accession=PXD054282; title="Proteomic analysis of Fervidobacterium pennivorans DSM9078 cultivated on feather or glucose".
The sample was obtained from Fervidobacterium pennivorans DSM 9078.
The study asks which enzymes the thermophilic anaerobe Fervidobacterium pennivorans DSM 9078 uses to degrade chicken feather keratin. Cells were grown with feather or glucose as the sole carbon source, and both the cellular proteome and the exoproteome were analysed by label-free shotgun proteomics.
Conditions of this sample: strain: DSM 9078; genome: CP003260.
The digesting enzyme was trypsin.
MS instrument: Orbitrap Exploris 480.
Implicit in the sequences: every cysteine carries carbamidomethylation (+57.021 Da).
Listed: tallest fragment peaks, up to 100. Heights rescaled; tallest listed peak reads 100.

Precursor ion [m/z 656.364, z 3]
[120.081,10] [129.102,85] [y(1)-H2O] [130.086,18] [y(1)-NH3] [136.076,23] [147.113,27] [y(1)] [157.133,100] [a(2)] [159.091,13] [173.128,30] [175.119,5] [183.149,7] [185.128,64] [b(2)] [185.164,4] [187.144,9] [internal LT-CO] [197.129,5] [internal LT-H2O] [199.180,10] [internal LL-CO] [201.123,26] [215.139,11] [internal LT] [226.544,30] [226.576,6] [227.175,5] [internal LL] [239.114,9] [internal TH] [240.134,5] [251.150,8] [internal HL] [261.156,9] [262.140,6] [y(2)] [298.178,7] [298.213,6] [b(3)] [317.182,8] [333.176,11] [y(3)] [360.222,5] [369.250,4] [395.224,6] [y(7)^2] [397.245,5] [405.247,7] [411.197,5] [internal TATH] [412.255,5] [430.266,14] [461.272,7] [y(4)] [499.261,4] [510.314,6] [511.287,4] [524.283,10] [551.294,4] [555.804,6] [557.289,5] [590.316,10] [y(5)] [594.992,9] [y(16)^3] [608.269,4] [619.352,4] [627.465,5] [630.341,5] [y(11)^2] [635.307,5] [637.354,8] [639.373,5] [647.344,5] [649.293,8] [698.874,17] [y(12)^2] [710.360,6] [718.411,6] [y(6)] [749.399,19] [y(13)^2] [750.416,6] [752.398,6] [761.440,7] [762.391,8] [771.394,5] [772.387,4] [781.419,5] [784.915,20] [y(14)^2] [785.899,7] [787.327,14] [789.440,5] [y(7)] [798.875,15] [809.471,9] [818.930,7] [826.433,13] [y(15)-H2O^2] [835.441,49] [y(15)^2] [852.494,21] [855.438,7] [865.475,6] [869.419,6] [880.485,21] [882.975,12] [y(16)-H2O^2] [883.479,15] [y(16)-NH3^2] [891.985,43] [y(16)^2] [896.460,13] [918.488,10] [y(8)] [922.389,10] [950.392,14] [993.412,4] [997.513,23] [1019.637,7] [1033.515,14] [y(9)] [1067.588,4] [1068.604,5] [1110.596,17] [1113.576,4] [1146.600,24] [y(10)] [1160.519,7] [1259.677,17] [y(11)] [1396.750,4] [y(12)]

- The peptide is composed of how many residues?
  18 residues in total.

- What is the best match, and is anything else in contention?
  ALLTATHLLDEAKEKADK
Match confidence: firm